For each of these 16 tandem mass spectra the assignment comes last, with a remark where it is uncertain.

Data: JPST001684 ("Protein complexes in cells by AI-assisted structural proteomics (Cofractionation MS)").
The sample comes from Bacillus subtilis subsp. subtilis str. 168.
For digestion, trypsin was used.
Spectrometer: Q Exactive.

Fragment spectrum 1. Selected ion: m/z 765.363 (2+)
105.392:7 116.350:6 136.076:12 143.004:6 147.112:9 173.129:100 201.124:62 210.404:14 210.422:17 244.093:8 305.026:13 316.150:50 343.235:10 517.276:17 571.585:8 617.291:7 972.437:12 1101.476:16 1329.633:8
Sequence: SIDIEYYEC[+71.0371]PVK (confidence 90%)
Fragment matches:
| m/z | ion |
|---|---|
| 173.129 | a2 |
| 201.124 | b2 |
| 316.150 | b3 |
| 517.276 | y4 |
| 1101.476 | y8 |
| 972.437 | y7 |
| 136.076 | imm. Y |
| 343.235 | y3 |
| 147.112 | y1 |

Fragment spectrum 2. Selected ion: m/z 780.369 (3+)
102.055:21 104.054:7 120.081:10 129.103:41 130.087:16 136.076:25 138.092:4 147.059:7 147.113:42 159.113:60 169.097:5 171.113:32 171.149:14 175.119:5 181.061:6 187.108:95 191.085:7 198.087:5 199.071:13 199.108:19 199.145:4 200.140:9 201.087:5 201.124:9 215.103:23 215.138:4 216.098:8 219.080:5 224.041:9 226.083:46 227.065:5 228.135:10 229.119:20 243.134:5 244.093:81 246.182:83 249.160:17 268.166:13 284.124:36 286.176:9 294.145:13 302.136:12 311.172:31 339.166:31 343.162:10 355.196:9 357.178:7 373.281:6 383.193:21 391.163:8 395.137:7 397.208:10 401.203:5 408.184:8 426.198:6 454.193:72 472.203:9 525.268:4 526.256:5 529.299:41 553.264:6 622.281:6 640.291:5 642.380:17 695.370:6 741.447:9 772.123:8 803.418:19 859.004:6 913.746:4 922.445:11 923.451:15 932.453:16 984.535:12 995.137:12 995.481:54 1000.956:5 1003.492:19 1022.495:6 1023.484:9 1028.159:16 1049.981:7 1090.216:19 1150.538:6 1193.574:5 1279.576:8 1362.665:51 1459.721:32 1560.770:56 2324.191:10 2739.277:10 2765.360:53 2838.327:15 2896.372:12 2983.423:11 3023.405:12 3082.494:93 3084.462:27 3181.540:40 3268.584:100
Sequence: YLAENNIEIEM(+15.99)AEGDEELLK (confidence 90%)
Modified residues: oxidation on M11
Order taken from the database: Y1-I9, G14-E17
Fragment matches:
| m/z | ion |
|---|---|
| 147.113 | y1 |
| 129.103 | y1-H2O |
| 136.076 | imm. Y |
| 102.055 | imm. E |
| 803.418 | y7 |
| 1003.492 | y9 |
| 249.160 | a2 |
| 932.453 | y8 |
| 130.087 | y1-NH3 |
| 1279.576 | y11 |
| 104.054 | imm. M |
| 1150.538 | y10 |
| 373.281 | y3 |
| 640.291 | y11²⁺ |

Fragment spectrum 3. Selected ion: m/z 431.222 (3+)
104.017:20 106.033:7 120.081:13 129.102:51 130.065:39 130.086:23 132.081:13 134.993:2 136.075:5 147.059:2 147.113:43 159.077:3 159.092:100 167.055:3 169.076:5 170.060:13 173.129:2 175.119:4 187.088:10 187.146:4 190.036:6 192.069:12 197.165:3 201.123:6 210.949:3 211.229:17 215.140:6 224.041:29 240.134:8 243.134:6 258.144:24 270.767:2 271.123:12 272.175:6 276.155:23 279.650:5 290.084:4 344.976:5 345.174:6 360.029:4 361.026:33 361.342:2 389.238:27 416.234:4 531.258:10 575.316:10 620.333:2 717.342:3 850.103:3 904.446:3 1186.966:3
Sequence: KLC[+71.0371]DWWLEK (confidence 90%)
Fragment matches:
| m/z | ion |
|---|---|
| 159.092 | imm. W |
| 129.102 | y1-H2O |
| 147.113 | y1 |
| 389.238 | y3 |
| 258.144 | y2-H2O |
| 130.086 | y1-NH3 |
| 276.155 | y2 |
| 575.316 | y4 |
| 531.258 | b4 |
| 215.140 | internal LE-CO |
| 243.134 | internal LE |
| 279.650 | y4-NH3²⁺ |
| 416.234 | b3 |
| 717.342 | b5 |

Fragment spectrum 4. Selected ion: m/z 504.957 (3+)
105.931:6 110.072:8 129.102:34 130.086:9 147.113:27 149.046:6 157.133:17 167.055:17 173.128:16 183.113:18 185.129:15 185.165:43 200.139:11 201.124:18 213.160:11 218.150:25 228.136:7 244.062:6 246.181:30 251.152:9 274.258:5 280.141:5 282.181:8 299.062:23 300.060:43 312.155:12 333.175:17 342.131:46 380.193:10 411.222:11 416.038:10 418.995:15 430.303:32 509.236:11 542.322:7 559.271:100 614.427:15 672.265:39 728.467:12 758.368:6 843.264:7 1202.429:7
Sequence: VILDTVLSIPEDAK (confidence 99%)
Modified residues: none
Order taken from the database: V1-I2, L3-T5, V6-L7, S8-I9, P10-E11
Fragment matches:
| m/z | ion |
|---|---|
| 559.271 | y5 |
| 342.131 | internal PED |
| 185.165 | a2 |
| 129.102 | y1-H2O |
| 147.113 | y1 |
| 218.150 | y2 |
| 201.124 | y2-NH3 |
| 333.175 | y3 |
| 213.160 | b2 |
| 200.139 | y2-H2O |
| 380.193 | y7²⁺ |
| 130.086 | y1-NH3 |
| 542.322 | b5 |
| 280.141 | y5²⁺ |

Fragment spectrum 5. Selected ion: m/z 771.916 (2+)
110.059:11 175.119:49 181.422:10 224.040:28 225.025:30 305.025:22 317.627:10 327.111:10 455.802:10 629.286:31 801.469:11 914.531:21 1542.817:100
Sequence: ELRDDLGSQAVALR (confidence 60%)
Fragment matches:
| m/z | ion |
|---|---|
| 1542.817 | p |
| 175.119 | y1 |
| 629.286 | b5 |
| 914.531 | y9 |
| 801.469 | y8 |

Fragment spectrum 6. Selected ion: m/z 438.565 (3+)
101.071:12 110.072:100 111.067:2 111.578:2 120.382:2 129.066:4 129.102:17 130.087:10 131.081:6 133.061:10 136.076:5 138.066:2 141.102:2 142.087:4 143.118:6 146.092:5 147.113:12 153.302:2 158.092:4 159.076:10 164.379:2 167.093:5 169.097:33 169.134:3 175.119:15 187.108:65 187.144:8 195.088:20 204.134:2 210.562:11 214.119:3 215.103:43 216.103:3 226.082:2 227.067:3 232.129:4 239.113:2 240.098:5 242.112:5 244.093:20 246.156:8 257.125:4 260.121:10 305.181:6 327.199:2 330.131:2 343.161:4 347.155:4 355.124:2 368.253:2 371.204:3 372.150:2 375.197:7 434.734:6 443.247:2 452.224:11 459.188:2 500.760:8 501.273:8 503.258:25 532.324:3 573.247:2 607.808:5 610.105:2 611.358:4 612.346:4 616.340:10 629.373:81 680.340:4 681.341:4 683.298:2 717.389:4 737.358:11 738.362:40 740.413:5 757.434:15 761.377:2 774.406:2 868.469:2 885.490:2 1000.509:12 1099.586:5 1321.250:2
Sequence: VDVDQQPARGTK (confidence 99%)
Modified residues: none
Order taken from the database: A8-R9, G10-T11
Fragment matches:
| m/z | ion |
|---|---|
| 629.373 | y6 |
| 187.108 | a2 |
| 215.103 | b2 |
| 129.102 | y1-H2O |
| 757.434 | y7 |
| 147.113 | y1 |
| 101.071 | imm. Q |
| 1000.509 | y9 |
| 130.087 | y1-NH3 |
| 500.760 | y9²⁺ |
| 305.181 | y3 |
| 434.734 | y8-NH3²⁺ |
| 1099.586 | y10 |
| 607.808 | y11²⁺ |
| 740.413 | y7-NH3 |
| 611.358 | y6-H2O |
| 343.161 | internal VDQ |
| 612.346 | y6-NH3 |
| 532.324 | y5 |
| 885.490 | y8 |
| 443.247 | y8²⁺ |
| 372.150 | internal DQQ |
| 868.469 | y8-NH3 |
| 330.131 | internal DVD |

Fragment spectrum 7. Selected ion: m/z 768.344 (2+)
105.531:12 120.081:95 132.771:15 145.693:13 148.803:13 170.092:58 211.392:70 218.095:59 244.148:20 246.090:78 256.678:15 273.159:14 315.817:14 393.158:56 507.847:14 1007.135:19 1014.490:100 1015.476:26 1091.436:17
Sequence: NMFEPAAANAGDAEK (confidence 60%)
Fragment matches:
| m/z | ion |
|---|---|
| 1014.490 | y11 |
| 120.081 | imm. F |
| 246.090 | b2 |
| 218.095 | a2 |
| 393.158 | b3 |

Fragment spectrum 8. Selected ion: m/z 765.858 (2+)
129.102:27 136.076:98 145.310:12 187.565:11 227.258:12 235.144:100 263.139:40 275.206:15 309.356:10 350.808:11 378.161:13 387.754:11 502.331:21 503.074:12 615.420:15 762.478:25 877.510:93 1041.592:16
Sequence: VYDAFSKEADTER (confidence 60%)
Fragment matches:
| m/z | ion |
|---|---|
| 235.144 | a2 |
| 136.076 | imm. Y |
| 263.139 | b2 |
| 378.161 | b3 |

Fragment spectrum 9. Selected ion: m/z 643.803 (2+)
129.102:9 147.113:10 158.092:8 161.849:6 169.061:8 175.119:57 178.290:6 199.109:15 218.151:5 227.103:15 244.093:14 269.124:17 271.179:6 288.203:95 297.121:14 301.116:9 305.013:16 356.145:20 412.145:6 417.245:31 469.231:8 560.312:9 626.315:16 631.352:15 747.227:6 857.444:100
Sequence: EGGADPEANSALR (confidence 99%)
Modified residues: none
Order taken from the database: E1-G3, A4-D5, P6-E7, N9-A11
Fragment matches:
| m/z | ion |
|---|---|
| 857.444 | y8 |
| 288.203 | y2 |
| 175.119 | y1 |
| 631.352 | y6 |
| 227.103 | internal PE |
| 199.109 | internal PE-CO |
| 244.093 | b3 |
| 297.121 | b4-H2O |
| 560.312 | y5 |
| 301.116 | internal GGAD |
| 158.092 | y1-NH3 |
| 169.061 | b2-H2O |
| 271.179 | y2-NH3 |
| 412.145 | b5-H2O |

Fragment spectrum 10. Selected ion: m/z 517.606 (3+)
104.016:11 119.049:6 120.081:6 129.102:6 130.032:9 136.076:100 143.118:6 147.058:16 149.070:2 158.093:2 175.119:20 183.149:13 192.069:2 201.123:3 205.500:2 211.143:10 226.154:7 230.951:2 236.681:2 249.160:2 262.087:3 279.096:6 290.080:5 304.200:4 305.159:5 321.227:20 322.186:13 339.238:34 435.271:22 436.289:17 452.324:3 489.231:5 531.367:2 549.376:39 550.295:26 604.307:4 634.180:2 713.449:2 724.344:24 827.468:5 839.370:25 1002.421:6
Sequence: KPLPLYDC[+71.0371]DLFR (confidence 90%)
Fragment matches:
| m/z | ion |
|---|---|
| 136.076 | imm. Y |
| 549.376 | b5 |
| 339.238 | b3 |
| 550.295 | y4 |
| 839.370 | y6 |
| 724.344 | y5 |
| 435.271 | y3 |
| 175.119 | y1 |
| 321.227 | b3-H2O |
| 436.289 | b4 |
| 322.186 | y2 |
| 183.149 | internal PL-CO |
| 211.143 | internal PL |
| 226.154 | b2 |
| 279.096 | internal YD |
| 1002.421 | y7 |
| 120.081 | imm. F |
| 290.080 | internal DC[+71.0371] |
| 305.159 | y2-NH3 |
| 489.231 | internal PLYD |
| 827.468 | b7 |
| 262.087 | internal DC[+71.0371]-CO |
| 158.093 | y1-NH3 |
| 531.367 | b5-H2O |

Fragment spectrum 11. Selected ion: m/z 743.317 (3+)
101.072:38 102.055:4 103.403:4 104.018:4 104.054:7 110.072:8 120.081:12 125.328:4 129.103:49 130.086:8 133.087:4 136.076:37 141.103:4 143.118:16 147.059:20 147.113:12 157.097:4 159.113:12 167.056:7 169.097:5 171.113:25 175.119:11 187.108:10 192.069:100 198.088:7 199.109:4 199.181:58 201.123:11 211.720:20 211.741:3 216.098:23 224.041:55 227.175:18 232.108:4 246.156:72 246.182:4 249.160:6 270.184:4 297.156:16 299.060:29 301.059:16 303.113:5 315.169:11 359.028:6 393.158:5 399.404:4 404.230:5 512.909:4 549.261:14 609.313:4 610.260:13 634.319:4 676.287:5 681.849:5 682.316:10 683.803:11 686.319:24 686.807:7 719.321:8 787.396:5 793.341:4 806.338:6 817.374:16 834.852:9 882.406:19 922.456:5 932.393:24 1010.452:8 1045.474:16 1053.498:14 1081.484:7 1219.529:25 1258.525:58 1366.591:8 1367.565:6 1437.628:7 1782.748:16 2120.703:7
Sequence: VSQMNGC[+71.0371]AFC[+71.0371]IDMHTSDAR (confidence 90%)
Fragment matches:
| m/z | ion |
|---|---|
| 246.156 | y2 |
| 101.072 | imm. Q |
| 1219.529 | y10 |
| 932.393 | y8 |
| 686.319 | y6 |
| 216.098 | y4-NH3²⁺ |
| 297.156 | b3-H2O |
| 1045.474 | y9 |
| 817.374 | y7 |
| 1782.748 | y15 |
| 549.261 | y5 |
| 610.260 | y10²⁺ |
| 120.081 | imm. F |
| 159.113 | a2 |
| 683.803 | y11²⁺ |
| 175.119 | y1 |
| 315.169 | b3 |
| 187.108 | b2 |
| 834.852 | y14²⁺ |
| 1366.591 | y11 |
| 719.321 | y12²⁺ |
| 110.072 | imm. H |
| 1437.628 | y12 |
| 104.054 | imm. M |
| 806.338 | y13²⁺ |
| 393.158 | internal C[+71.0371]AF |
| 169.097 | b2-H2O |
| 303.113 | internal MNG |

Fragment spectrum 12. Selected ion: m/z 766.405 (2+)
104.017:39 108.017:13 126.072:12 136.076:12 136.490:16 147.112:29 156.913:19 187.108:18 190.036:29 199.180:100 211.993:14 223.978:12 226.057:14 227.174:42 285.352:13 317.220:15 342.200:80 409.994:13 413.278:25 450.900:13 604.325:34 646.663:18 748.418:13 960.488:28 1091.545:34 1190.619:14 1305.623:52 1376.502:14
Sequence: ILDVMEQVTADGIK (confidence 99%)
Modified residues: none
Order taken from the database: E6-V8, T9-D11, G12-I13
Fragment matches:
| m/z | ion |
|---|---|
| 199.180 | a2 |
| 342.200 | b3 |
| 1305.623 | y12 |
| 227.174 | b2 |
| 1091.545 | y10 |
| 604.325 | y6 |
| 147.112 | y1 |
| 960.488 | y9 |
| 317.220 | y3 |
| 1190.619 | y11 |

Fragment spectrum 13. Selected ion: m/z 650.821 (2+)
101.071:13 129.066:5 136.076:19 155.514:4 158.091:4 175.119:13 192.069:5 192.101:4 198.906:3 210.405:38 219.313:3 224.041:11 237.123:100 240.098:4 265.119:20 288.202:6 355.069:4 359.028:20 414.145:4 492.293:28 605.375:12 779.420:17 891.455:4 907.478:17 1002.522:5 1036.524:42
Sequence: TYEQC[+71.0371]IGFLR (confidence 90%)
Fragment matches:
| m/z | ion |
|---|---|
| 237.123 | a2 |
| 1036.524 | y8 |
| 492.293 | y4 |
| 265.119 | b2 |
| 136.076 | imm. Y |
| 779.420 | y6 |
| 907.478 | y7 |
| 175.119 | y1 |
| 101.071 | imm. Q |
| 605.375 | y5 |
| 288.202 | y2 |
| 158.091 | y1-NH3 |

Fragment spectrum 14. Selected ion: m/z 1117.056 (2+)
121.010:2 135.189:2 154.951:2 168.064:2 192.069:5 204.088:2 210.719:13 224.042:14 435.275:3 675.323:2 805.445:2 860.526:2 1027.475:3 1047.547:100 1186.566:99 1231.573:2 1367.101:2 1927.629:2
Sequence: MSNPVTITEAAALHIKDM(+15.99)M(+15.99)K (confidence 35%); alternatively M(+15.99)SNPVTITEAAALHIKDM(+15.99)MK (confidence 15%); alternatively M(+15.99)SNPVTITEAAALHIKDMM(+15.99)K (confidence 10%)
These differ only in where the modification sits.
Fragment matches for the leading candidate:
| m/z | ion |
|---|---|
| 1047.547 | y8 |
| 1186.566 | b12 |
| 435.275 | internal ALHI |
| 1027.475 | b10-NH3 |

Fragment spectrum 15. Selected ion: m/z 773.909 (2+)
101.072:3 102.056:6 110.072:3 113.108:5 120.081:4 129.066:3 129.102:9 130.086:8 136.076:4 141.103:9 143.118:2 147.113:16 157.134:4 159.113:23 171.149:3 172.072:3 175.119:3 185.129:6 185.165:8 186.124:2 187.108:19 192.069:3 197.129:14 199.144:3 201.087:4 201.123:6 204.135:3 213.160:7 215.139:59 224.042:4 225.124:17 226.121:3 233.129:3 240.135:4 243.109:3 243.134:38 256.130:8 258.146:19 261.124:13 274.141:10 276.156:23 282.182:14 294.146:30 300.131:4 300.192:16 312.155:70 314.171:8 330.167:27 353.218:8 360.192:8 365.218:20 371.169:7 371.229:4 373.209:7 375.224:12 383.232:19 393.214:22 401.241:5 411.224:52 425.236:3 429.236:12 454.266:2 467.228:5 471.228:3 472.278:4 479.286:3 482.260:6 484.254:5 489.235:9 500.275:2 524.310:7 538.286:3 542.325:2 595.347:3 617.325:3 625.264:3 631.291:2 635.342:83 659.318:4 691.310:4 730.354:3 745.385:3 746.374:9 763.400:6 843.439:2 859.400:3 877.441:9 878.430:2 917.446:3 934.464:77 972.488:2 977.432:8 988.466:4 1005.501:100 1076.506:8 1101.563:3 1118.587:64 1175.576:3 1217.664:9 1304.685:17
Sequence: ELSVLAGNQPYVEK (confidence 99%)
Modified residues: none
Order taken from the database: E1-L2
Fragment matches:
| m/z | ion |
|---|---|
| 1005.501 | y9 |
| 635.342 | y5 |
| 934.464 | y8 |
| 312.155 | b3-H2O |
| 1118.587 | y10 |
| 215.139 | a2 |
| 411.224 | b4-H2O |
| 243.134 | b2 |
| 330.167 | b3 |
| 159.113 | internal SV-CO |
| 276.156 | y2 |
| 187.108 | internal SV |
| 258.146 | y2-H2O |
| 225.124 | b2-H2O |
| 1304.685 | y12 |
| 300.192 | internal LSV |
| 147.113 | y1 |
| 282.182 | internal LSV-H2O |
| 261.124 | internal PY |
| 429.236 | b4 |
| 375.224 | y3 |
| 1217.664 | y11 |
| 877.441 | y7 |
| 489.235 | internal PYVE |
| 746.374 | y6-NH3 |
| 129.102 | y1-H2O |
| 360.192 | internal PYV |
| 185.165 | internal VL-CO |
| 130.086 | y1-NH3 |
| 524.310 | b5-H2O |
| 213.160 | internal VL |
| 371.169 | internal AGNQ |
| 185.129 | internal LA |
| 102.056 | a1 |
| 201.123 | internal LS |
| 763.400 | y6 |
| 401.241 | a4 |
| 300.131 | internal GNQ |
| 136.076 | imm. Y |
| 371.229 | internal SVLA |
| 157.134 | internal LA-CO |
| 988.466 | y9-NH3 |
| 233.129 | internal PY-CO |
| 538.286 | y4 |
| 101.072 | imm. Q |
| 1101.563 | y10-NH3 |
| 243.109 | internal NQ |
| 745.385 | y6-H2O |
| 129.066 | internal AG |
| 595.347 | b6-H2O |
| 172.072 | internal GN |
| 917.446 | y8-NH3 |
| 617.325 | y5-H2O |
| 542.325 | b5 |

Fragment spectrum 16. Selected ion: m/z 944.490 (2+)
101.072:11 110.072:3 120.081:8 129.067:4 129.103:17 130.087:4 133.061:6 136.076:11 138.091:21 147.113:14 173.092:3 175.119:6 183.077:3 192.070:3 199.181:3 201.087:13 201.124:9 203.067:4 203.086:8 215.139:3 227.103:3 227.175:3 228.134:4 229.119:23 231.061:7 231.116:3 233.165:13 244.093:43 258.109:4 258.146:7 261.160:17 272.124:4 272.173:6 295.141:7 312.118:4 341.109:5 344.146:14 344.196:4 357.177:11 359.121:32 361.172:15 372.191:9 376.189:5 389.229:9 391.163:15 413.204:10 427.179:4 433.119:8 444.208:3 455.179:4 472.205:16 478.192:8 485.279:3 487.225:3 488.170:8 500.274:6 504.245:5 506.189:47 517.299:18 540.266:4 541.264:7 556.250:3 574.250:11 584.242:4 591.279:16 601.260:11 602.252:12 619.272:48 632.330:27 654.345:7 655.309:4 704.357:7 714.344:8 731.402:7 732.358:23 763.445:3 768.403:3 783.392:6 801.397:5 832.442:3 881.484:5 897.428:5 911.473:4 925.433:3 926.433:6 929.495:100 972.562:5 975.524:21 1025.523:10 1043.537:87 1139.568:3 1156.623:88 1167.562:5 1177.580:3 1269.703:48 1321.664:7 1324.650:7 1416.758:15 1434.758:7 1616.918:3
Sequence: IDDQFIINPTVDQLEK (confidence 99%)
Modified residues: none
Order taken from the database: I1-D2, T10-V11, Q13-E15
Fragment matches:
| m/z | ion |
|---|---|
| 929.495 | y8 |
| 1156.623 | y10 |
| 1043.537 | y9 |
| 619.272 | b5 |
| 1269.703 | y11 |
| 506.189 | internal DDQF |
| 244.093 | internal DQ |
| 359.121 | internal DDQ |
| 632.330 | y5 |
| 229.119 | b2 |
| 732.358 | b6 |
| 517.299 | y4 |
| 261.160 | internal FI |
| 129.103 | y1-H2O |
| 591.279 | a5 |
| 472.205 | b4 |
| 391.163 | internal DQF |
| 147.113 | y1 |
| 344.146 | b3 |
| 233.165 | internal FI-CO |
| 602.252 | b5-NH3 |
| 357.177 | internal DQL |
| 101.072 | imm. Q |
| 601.260 | b5-H2O |
| 413.204 | internal PTVD |
| 1025.523 | y9-H2O |
| 201.124 | a2 |
| 714.344 | b6-H2O |
| 120.081 | imm. F |
| 258.146 | y2-H2O |
| 704.357 | a6 |
| 541.264 | internal PTVDQ |
| 654.345 | internal PTVDQL |
| 231.061 | internal DD |
| 500.274 | y4-NH3 |
| 504.245 | internal DQFI |
| 228.134 | internal IN |
| 130.087 | y1-NH3 |
| 203.067 | internal DD-CO |
| 455.179 | b4-NH3 |
| 832.442 | y7 |
| 1139.568 | b10-H2O |
| 444.208 | a4 |
| 199.181 | internal II-CO |
| 227.175 | internal II |